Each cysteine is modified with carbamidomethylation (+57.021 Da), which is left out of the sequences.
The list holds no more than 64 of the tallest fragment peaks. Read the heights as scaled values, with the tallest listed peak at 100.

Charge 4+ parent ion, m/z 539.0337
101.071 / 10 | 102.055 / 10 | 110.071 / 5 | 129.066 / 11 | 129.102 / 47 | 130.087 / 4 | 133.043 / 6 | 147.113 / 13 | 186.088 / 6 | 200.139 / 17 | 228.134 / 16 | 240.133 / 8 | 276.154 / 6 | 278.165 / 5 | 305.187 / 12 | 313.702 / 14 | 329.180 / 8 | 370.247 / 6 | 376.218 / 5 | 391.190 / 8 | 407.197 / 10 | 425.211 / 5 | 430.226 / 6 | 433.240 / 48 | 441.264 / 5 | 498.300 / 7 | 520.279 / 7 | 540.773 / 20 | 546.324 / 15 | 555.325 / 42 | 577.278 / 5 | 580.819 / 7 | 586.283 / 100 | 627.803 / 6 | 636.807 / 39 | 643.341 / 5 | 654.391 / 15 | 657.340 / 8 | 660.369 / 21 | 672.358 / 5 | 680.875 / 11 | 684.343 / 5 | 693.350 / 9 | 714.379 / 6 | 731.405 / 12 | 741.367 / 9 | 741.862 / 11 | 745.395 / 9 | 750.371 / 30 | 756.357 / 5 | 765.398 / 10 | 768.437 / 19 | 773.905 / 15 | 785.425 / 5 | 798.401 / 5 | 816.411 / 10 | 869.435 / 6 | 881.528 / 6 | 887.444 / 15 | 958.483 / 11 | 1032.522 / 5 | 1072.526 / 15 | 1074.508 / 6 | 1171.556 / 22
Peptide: KQLQGVNLTPCEKHIMEK - 99%
Modifications: only the fixed ones; Molecular formula: C92H157N27O28S2; Theoretical neutral mass: 2152.1133 Da; Precursor error: -3.5 ppm; Precursor neutral mass: 2152.106 Da
Fragment ions:
mz,ion
101.07,imm(Q)
102.06,imm(E)
110.07,imm(H)
129.10,y1-H2O
130.09,y1-NH3
133.04,imm(C(cam))
147.11,y1
186.09,internal-QG
200.14,internal-NL-CO
228.13,internal-NL
240.13,b2-NH3
276.15,y2
278.17,b5++
329.18,internal-NLT
370.25,b3
391.19,y9+++
407.20,y3
441.26,b8++
498.30,b4
520.28,y4
555.33,b5
577.28,y9-H2O++
586.28,y9++
627.80,y10-H2O++
636.81,y10++
654.39,b6
657.34,y5
684.34,y11-H2O++
693.35,y11++
741.37,y12-H2O++
741.86,y12-NH3++
750.37,y12++
768.44,b7
785.43,y6
881.53,b8
1074.51,y8
1171.56,y9
Likely interfering peptide: AGESIKETAANIGASAK [z=3] - b2 129.07, y4 376.22, y5 433.24, y6 546.32, y7 660.37, y8 731.41, b8 816.41, b9 887.44, b10 958.48, b11 1072.53

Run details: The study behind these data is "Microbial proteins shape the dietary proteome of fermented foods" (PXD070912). Metaproteomic survey of 17 fermented foods, each analysed in triplicate, to measure how much microbial protein contributes to the food proteome. This subset holds three tempeh runs. Experimental condition: material: tempeh; extract: SDS lysate, S-Trap tryptic peptides. Protease used: trypsin. MS/MS on Orbitrap Exploris 480, fragmentation by HCD.